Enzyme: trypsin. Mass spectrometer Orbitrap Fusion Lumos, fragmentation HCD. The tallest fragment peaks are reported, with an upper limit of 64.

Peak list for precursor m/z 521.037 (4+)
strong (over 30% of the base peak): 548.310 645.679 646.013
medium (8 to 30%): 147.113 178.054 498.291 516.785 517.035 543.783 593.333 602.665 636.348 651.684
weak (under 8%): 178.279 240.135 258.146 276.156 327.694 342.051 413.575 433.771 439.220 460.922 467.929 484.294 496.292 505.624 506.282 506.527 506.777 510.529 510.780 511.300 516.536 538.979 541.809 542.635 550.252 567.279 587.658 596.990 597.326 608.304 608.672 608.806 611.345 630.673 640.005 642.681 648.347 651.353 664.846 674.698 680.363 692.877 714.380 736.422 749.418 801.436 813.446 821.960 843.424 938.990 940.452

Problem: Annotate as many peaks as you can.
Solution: 147.113 = y1, 276.156 = y2, 439.220 = y3, 567.279 = y4, 680.363 = y5, 843.424 = y6, 543.783 = y8²⁺, 608.304 = y9²⁺, 664.846 = y10²⁺, 714.380 = y11²⁺, 327.694 = b6²⁺, 433.771 = b8²⁺, 498.291 = b9²⁺, 541.809 = b10²⁺, 413.575 = b11³⁺, 467.929 = b12³⁺, 505.624 = b13³⁺, 821.960 = b14²⁺, 548.310 = b14³⁺, 602.665 = b15³⁺, 645.679 = b16³⁺, 258.146 = y2-H2O, 550.252 = y4-NH3, 736.422 = b7-NH3, 611.345 = b11-NH3²⁺, 692.877 = b12-NH3²⁺, 749.418 = b13-NH3²⁺, 813.446 = b14-NH3²⁺, 516.536 = precursor-H2O⁴⁺, 516.785 = precursor-NH3⁴⁺, 517.035 = precursor-NH3⁴⁺+i, 608.806 = y9²⁺+i, 646.013 = b16³⁺+i

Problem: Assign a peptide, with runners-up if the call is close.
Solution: RVQGGRVIESRYLQYEK, probability 0.99

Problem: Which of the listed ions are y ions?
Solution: y1, y2, y3, y4, y5, y6, y8, y9, y10 and y11.